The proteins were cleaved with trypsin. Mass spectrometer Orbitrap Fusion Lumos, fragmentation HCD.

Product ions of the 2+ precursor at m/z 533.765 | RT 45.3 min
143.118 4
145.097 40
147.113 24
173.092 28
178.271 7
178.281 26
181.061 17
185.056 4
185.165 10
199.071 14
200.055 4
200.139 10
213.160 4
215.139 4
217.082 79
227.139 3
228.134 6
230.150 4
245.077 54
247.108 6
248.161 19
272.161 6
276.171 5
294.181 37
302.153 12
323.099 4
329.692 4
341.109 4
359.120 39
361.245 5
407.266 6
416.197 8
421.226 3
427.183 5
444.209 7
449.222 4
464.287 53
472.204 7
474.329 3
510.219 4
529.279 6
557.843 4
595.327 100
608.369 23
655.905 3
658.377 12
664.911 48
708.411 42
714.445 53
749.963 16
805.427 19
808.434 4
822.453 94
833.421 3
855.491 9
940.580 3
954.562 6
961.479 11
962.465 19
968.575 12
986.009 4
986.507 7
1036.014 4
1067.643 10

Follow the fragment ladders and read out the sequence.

The precursor at m/z 533.765 with charge 2+ has a neutral mass of 1065.515 Da.

Reading the y ions from the C-terminus, with water plus a proton (19.018) as the start:
y1 147.113: +128.095 = K
y2 294.181: +147.068 = F
y3 407.266: +113.085 = L/I
y4 464.287: +57.021 = G
y5 595.327: +131.040 = M
y6 708.411: +113.084 = L/I
y7 822.453: +114.042 = N
Interval from the last y ion to the full peptide (MH+): 244.07 = a gap that could be D + E, or M(+15.99) + P

We read the b series from the N-terminus, starting from a proton (1.007):
b2 245.077: +244.070 = a gap that could be D + E, or M(+15.99) + P
b3 359.120: +114.043 = N
b4 472.204: +113.084 = L/I

These steps get as far as [244.070 Da]NLMGLFK, leaving the gaps open. Any L could be I.

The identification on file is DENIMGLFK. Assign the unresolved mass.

Gap 244.070 -> DE (244.070)
The peptide's calculated mass is 1065.516 Da.

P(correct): 99%
Marked peaks: 147.113 is y1+, 294.181 is y2+, 407.266 is y3+, 464.287 is y4+, 595.327 is y5+, 708.411 is y6+, 822.453 is y7+, 245.077 is b2+, 359.120 is b3+, 472.204 is b4+, 276.171 is y2-H2O+, 805.427 is y7-NH3+, 341.109 is b3-H2O+, 217.082 is a2+, 444.209 is a4+, 200.139 is NI-CO internal, 228.134 is NI internal, 302.153 is IMG internal, 416.197 is NIMG internal, 449.222 is MGLF internal